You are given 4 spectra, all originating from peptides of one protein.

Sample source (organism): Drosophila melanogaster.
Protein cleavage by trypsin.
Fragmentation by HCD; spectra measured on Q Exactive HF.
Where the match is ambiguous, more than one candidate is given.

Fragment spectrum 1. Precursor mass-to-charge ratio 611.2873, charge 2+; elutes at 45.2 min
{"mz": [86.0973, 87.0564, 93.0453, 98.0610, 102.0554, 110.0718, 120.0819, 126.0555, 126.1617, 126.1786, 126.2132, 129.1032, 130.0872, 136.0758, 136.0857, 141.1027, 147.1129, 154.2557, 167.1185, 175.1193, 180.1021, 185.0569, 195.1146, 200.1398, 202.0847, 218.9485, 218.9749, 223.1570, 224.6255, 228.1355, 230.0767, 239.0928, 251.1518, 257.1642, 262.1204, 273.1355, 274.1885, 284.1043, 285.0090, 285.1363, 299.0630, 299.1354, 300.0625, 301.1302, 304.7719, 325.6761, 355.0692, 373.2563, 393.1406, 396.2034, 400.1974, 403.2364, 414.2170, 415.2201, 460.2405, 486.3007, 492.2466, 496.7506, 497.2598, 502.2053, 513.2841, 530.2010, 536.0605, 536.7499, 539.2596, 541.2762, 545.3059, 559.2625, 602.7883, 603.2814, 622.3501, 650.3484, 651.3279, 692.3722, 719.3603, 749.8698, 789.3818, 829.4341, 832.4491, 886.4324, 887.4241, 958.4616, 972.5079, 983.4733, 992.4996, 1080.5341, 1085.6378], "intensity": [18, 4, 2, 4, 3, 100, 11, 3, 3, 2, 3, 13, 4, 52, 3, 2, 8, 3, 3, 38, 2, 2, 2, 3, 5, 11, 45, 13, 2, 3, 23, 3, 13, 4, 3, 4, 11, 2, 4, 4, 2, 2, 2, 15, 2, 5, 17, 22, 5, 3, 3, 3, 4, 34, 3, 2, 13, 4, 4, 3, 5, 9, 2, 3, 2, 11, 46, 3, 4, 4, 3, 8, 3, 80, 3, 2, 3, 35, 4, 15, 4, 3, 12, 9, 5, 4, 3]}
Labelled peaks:
a1: 87.0564
imm(H): 110.0718
imm(F): 120.0819
imm(Y): 136.0758
y1: 175.1193
a2: 202.0847
b2: 230.0767
y2-NH3: 257.1642
int YH-CO: 273.1355
y2: 274.1885
int HF: 285.1363
int YH: 301.1302
y3: 373.2563
b3: 393.1406
y7++: 415.2201
y8++: 496.7506
a4: 502.2053
b4: 530.2010
y5: 545.3059
y6: 692.3722
y7: 829.4341
y8: 992.4996
Top candidate: NDYHFGDVVR
Probability: 99%
Alternatives: none close

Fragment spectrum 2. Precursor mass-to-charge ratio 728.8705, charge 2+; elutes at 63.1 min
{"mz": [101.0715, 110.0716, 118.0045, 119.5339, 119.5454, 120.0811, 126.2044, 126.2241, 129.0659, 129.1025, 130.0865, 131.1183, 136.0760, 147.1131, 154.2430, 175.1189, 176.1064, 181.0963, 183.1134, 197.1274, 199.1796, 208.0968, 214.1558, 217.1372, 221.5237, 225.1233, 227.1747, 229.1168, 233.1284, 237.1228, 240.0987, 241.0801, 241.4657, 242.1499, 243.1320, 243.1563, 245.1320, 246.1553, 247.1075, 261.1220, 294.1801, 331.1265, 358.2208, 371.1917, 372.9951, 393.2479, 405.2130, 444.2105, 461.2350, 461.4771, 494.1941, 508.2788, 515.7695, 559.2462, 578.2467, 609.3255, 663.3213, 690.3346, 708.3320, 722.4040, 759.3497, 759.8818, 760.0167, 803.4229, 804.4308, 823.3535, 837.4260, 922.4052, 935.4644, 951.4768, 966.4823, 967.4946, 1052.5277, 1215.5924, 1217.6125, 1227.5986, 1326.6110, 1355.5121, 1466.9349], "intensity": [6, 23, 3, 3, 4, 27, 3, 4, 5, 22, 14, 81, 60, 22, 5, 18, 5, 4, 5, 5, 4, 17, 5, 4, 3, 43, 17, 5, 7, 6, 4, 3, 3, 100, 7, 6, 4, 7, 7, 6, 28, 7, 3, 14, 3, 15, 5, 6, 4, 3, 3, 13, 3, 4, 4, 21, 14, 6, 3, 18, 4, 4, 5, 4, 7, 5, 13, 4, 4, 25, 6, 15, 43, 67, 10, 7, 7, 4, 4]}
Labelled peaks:
imm(Q): 101.0715
imm(F): 120.0811
y1-H2O: 129.1025
y1-NH3: 130.0865
imm(Y): 136.0760
y1: 147.1131
a2: 214.1558
b2-NH3: 225.1233
int DL: 229.1168
b2: 242.1499
y2: 294.1801
int TND: 331.1265
y3: 393.2479
b3: 405.2130
int TNDL: 444.2105
y4: 508.2788
y5: 609.3255
y11-H2O++: 663.3213
y6: 722.4040
y7: 837.4260
y8: 951.4768
y9: 1052.5277
y10: 1215.5924
y11-NH3: 1326.6110
Top candidate: LQYTNDLTDVFK
Probability: 99%
Alternatives: none close

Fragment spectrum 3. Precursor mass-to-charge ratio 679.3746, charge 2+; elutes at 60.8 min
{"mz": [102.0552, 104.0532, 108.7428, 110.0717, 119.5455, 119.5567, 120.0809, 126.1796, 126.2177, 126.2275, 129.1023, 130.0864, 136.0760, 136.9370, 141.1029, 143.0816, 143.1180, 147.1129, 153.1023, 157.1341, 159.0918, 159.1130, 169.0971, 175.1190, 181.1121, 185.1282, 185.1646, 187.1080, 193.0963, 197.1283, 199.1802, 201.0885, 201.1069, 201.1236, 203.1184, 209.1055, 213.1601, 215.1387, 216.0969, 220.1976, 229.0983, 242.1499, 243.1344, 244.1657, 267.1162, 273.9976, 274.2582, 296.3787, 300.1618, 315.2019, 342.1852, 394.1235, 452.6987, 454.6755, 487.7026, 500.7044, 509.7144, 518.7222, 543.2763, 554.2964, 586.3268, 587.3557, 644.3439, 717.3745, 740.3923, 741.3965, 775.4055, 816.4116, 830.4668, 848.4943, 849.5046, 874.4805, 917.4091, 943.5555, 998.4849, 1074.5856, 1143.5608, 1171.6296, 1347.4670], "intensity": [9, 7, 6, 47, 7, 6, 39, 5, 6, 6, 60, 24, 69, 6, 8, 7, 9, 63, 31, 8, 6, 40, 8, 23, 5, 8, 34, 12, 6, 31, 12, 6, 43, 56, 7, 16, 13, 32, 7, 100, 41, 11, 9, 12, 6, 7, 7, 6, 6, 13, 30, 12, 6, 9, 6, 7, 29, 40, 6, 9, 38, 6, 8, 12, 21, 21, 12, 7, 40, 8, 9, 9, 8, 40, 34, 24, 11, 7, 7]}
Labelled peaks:
imm(E): 102.0552
imm(M): 104.0532
y1-H2O: 129.1023
y1-NH3: 130.0864
y1: 147.1129
a2: 159.1130
b2-H2O: 169.0971
b2: 187.1080
int PML: 342.1852
y10++: 586.3268
y6: 717.3745
y7: 830.4668
y8: 943.5555
y9: 1074.5856
y10: 1171.6296
Top candidate: SVPMLLEENVVK
Probability: 99%
Alternatives: none close

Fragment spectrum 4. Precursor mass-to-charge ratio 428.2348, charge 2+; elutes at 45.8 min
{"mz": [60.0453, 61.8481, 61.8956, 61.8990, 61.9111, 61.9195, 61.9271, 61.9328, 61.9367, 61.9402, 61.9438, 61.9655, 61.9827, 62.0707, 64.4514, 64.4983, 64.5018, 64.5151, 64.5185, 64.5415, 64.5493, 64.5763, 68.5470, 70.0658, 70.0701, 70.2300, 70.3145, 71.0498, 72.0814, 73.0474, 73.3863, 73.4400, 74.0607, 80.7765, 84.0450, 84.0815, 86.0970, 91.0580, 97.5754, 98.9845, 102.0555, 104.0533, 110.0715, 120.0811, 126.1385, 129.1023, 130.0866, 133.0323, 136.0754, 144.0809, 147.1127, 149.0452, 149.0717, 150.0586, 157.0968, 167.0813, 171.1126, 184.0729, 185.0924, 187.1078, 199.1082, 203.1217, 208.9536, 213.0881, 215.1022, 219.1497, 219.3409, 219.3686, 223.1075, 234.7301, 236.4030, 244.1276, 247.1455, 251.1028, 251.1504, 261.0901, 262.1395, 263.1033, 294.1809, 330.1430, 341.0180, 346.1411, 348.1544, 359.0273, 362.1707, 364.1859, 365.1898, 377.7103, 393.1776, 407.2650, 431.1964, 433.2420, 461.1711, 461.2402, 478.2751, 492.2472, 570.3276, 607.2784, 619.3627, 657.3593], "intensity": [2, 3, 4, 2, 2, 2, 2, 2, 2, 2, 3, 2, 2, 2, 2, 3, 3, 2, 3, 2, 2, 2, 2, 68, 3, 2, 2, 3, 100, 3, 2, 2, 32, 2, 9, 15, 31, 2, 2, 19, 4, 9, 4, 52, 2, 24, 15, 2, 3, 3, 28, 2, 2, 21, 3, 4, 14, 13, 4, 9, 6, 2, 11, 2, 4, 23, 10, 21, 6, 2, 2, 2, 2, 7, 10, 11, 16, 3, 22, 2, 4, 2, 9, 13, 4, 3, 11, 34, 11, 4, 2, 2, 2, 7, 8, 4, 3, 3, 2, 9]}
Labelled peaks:
imm(S): 60.0453
imm(P): 70.0658
a1: 74.0607
imm(K-NH3): 84.0815
imm(L/I): 86.0970
imm(F): 120.0811
y1-H2O: 129.1023
y1-NH3: 130.0866
imm(Y): 136.0754
y1: 147.1127
a2: 171.1126
b2: 199.1082
y2: 294.1809
int PSY-H2O: 330.1430
int PSY: 348.1544
int SYI: 364.1859
y6++: 377.7103
y3: 407.2650
b4-H2O: 431.1964
y4: 570.3276
y5: 657.3593
Top candidate: TPSYIFK
Probability: 99%
Alternatives: none close
Probably co-isolated: VFDVMDK (2+), giving b2 247.1455, y2 262.1395, b3 362.1707, y3 393.1776, b4 461.2402, y4 492.2472, y5 607.2784

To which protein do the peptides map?
Uninflatable, isoform C (uif, E1JHA6).